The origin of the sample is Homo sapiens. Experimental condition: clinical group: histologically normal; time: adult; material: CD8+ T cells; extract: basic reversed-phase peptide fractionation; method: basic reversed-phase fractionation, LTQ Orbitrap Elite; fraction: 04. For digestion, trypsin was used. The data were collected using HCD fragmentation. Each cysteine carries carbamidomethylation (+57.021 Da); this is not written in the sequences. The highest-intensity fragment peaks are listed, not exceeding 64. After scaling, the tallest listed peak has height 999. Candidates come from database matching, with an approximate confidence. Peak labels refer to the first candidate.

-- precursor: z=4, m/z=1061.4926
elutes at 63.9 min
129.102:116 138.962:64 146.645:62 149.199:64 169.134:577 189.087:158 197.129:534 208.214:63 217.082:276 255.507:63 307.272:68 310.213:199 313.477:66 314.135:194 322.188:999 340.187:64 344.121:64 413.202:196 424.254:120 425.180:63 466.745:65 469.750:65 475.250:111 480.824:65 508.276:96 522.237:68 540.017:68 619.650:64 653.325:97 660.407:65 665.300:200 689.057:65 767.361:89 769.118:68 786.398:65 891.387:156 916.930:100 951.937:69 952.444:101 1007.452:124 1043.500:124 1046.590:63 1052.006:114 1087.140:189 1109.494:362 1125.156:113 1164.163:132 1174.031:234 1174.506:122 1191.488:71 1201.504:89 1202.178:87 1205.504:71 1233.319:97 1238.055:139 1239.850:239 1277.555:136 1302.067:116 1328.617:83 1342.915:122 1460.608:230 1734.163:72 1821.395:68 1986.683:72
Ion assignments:
ion	m/z
y(2)	322.188
y(19)^2+	1109.494
b(2)	217.082
y(20)^2+	1174.031
y(5)	665.300
b(4)	413.202
b(3)	314.135
a(2)	189.087
y(7)	891.387
internal PVIN	424.254
y(29)^3+	1125.156
y(16)^2+	952.444
y(15)^2+	916.930
b(5)-H2O	508.276
b(22)^2+	1205.504
y(13)^2+	786.398
Shortlist:
1. SEPVINNDNPLESNDEKEGQEATCSRPQIVPEPMDFR at M+1 (confidence 80%)
2. other (confidence 20%)